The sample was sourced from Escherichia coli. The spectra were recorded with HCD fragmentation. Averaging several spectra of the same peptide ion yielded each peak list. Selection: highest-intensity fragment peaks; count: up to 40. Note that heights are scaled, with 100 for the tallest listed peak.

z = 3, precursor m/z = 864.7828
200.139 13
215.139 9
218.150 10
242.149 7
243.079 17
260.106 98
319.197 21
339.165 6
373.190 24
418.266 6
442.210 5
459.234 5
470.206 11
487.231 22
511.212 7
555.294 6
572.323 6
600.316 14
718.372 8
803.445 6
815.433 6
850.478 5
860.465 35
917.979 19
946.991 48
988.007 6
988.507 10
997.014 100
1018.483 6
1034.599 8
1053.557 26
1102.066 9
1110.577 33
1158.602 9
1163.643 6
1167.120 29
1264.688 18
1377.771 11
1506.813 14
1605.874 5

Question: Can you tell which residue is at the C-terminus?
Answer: The residue is lysine (K).

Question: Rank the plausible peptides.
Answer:
  MQLNITGN(deam)NVEITEALREFVTAK: highly likely
  MQLNITGNN(deam)VEITEALREFVTAK: less likely

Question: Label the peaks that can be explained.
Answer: 218.150 (y(2)) | 319.197 (y(3)) | 418.266 (y(4)) | 850.478 (y(7)) | 1034.599 (y(9)) | 1163.643 (y(10)) | 1264.688 (y(11)) | 1377.771 (y(12)) | 1506.813 (y(13)) | 1605.874 (y(14)) | 803.445 (y(14)(2+)) | 860.465 (y(15)(2+)) | 917.979 (y(16)(2+)) | 997.014 (y(18)(2+)) | 1053.557 (y(19)(2+)) | 1110.577 (y(20)(2+)) | 1167.120 (y(21)(2+)) | 260.106 (b(2)) | 373.190 (b(3)) | 487.231 (b(4)) | 600.316 (b(5)) | 200.139 (y(2)-H2O) | 988.007 (y(18)-H2O(2+)) | 988.507 (y(18)-NH3(2+)) | 1102.066 (y(20)-NH3(2+)) | 1158.602 (y(21)-NH3(2+)) | 243.079 (b(2)-NH3) | 470.206 (b(4)-NH3) | 459.234 (a(4)) | 572.323 (a(5)) | 215.139 (int IT) | 242.149 (int QL)

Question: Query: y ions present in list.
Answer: y2, y3, y4, y7, y9, y10, y11, y12, y13, y14, y15, y16, y18, y19, y20 and y21.

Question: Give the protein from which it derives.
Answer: Ribosome hibernation promoting factor (hpf, P0AFX0), residues 1 to 23.